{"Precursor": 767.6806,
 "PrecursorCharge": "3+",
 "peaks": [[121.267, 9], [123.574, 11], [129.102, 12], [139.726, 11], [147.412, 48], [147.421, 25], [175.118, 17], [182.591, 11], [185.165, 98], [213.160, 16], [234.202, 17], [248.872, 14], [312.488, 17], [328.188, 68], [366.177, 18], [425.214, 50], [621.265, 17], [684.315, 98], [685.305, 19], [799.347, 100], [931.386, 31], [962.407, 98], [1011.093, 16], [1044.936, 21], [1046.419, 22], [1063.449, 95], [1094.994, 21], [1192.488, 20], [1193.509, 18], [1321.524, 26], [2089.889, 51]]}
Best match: IVDLHC[Carbamidomethyl]NKEETYDC[Carbamidomethyl]VYSR (confidence 99%)
Modifications: carbamidomethylation on C6 and carbamidomethylation on C14
Chemical formula: C97H149N27O34S2
Precursor mass error: -0.1 ppm
Matched intensity: 68%
Bonds covered: 10 of 17
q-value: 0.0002
Annotated peaks:
y(1) 175.118
y(3) 425.214
y(5) 684.315
y(6) 799.347
y(7) 962.407
y(8) 1063.449
y(9) 1192.488
y(10) 1321.524
y(16)^2 1044.936
b(2) 213.160
b(3) 328.188
y(8)-NH3 1046.419
a(2) 185.165
internal DLH 366.177

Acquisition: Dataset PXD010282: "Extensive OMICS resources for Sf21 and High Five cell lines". Species in the dataset: Spodoptera frugiperda and Trichoplusia ni. Recorded for this sample: strain: High Five; material: cells; extract: tryptic peptides, high pH reversed-phase prefractionated; method: MaxQuant Andromeda peak list, HCD FTMS. Digestion of the proteins employed trypsin. Fragment peaks have been charge-reduced to 1+ wherever their charge could be determined.